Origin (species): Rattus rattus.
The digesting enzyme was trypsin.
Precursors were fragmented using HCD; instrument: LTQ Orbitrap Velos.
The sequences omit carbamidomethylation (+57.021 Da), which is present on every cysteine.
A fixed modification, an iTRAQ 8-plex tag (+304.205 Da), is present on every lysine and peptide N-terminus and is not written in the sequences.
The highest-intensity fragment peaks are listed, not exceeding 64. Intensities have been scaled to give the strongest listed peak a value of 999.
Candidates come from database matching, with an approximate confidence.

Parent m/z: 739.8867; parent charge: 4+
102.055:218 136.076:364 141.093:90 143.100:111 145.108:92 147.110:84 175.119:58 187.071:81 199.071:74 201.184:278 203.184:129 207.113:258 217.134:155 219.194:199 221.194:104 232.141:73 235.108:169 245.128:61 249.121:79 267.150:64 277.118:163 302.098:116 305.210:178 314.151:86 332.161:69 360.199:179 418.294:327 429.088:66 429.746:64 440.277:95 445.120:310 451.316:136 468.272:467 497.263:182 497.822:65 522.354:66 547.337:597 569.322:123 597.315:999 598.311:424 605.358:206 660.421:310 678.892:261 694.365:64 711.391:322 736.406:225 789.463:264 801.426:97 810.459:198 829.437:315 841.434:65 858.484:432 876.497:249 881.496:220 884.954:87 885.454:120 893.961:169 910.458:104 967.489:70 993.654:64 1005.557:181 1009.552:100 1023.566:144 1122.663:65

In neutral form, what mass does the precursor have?
2955.518 Da, where the mass equals 4 times (m/z − 1.00728).

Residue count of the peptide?
The peptide is 20 residues long.

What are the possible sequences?
IEIESFFEGEDFSETLTRAK 0.99

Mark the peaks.
451.32 y1, 522.35 y2, 1122.66 y7, 605.36 y8++, 678.89 y9++, 736.41 y10++, 829.44 y12++, 893.96 y13++, 967.49 y14++, 418.29 b1, 547.34 b2, 660.42 b3, 789.46 b4, 876.50 b5, 1023.57 b6, 884.95 y13-H2O++, 885.45 y13-NH3++, 858.48 b5-H2O, 1005.56 b6-H2O, 302.10 int(GED), 102.06 imm(E), 305.21 cleaved tag

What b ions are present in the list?
b1, b2, b3, b4, b5 and b6.